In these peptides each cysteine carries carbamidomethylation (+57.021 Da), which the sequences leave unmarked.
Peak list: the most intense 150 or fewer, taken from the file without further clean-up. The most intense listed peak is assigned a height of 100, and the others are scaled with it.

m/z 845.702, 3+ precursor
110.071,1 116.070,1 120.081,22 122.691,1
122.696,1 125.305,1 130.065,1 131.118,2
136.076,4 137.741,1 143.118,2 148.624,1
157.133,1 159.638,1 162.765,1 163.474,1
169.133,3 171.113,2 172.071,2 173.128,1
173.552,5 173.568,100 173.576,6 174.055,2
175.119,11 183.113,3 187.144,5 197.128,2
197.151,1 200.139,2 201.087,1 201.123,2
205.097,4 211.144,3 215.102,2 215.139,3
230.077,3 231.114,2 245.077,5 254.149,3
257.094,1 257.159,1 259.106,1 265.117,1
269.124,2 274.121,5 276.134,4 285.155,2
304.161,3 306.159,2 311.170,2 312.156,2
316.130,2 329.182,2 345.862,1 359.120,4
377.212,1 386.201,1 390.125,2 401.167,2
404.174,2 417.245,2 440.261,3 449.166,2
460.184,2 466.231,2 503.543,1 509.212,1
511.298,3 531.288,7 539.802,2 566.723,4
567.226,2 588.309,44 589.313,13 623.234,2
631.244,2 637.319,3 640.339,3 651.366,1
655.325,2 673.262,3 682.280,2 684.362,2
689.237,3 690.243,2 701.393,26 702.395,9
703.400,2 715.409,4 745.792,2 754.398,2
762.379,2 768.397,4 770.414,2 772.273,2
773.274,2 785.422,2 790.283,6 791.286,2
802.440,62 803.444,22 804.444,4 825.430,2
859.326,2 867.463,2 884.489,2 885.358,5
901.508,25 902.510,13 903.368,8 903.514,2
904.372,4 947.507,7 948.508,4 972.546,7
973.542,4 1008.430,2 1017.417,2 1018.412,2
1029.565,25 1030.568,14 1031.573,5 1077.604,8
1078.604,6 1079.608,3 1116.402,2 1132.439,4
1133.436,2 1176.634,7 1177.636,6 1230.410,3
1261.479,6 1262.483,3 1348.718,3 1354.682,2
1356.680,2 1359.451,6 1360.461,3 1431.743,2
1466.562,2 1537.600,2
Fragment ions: 175.119 -> y1 +R, 304.161 -> y2 +E, 417.245 -> y3 +I, 531.288 -> y4 +N, 588.309 -> y5 +G, 701.393 -> y6 +I, 802.440 -> y7 +T, 901.508 -> y8 +V, 972.546 -> y9 +A, 1029.565 -> y10 +G, 1176.634 -> y11 +F, 274.121 -> b2 +LC, 460.184 -> b4 +EG, 1230.410 -> b10, 1359.451 -> b11 +E, 684.362 -> y6-NH3, 884.489 -> y8-NH3, 689.237 -> b6-H3PO4, 790.283 -> b7-H3PO4, 903.368 -> b8-H3PO4, 1017.417 -> b9-H3PO4, 1132.439 -> b10-H3PO4, 1261.479 -> b11-H3PO4, 143.118 -> int. AV-CO, 171.113 -> int. AV, 172.071 -> int. GN, 173.128 -> int. VT-CO, 183.113 -> int. VT-H2O, 187.144 -> int. TL-CO, 197.128 -> int. TL-H2O, 201.123 -> int. VT, 205.097 -> int. FG, 215.139 -> int. TL, 230.077 -> int. ND, 245.077 -> int. DE, 276.134 -> int. FGA, 285.155 -> int. IGN, 311.170 -> int. TLN-H2O, 329.182 -> int. TLN, 359.120 -> int. NDE, 386.201 -> int. TIGN, 449.166 -> int. DEFG, 120.081 -> F immonium, 589.313 -> y5+i, 690.243 -> b6-H3PO4+i, 702.395 -> y6+i, 703.400 -> y6+2i, 791.286 -> b7-H3PO4+i, 803.444 -> y7+i, 804.444 -> y7+2i, 902.510 -> y8+i, 903.514 -> y8+2i, 904.372 -> b8-H3PO4+i, 973.542 -> y9+i, 1018.412 -> b9-H3PO4+i, 1030.568 -> y10+i, 1031.573 -> y10+2i, 1133.436 -> b10-H3PO4+i, 1177.636 -> y11+i, 1262.483 -> b11-H3PO4+i, 1360.461 -> b11+i
Assignment: LCEGS(ph)CTLNDEFGAVTIGNIER
Probability correct: 70%
Other possibilities: LCEGSCT(ph)LNDEFGAVTIGNIER - 25%
Observed mass: 2534.084 Da

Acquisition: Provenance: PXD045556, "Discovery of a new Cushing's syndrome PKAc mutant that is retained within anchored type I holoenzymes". The study's record names Escherichia coli and Homo sapiens. This study characterises a Cushing's syndrome driver mutation in the PKA catalytic subunit (PKAc W196G). These runs measure autophosphorylation of wild-type and W196G PKAc proteins purified from E. coli, comparing tryptic digests of the two forms by quantitative mass spectrometry. Conditions of this sample: material: purified recombinant PKA catalytic subunit; genotype: PKAc W196G; method: nano-LC C18, Orbitrap Fusion, HCD DDA.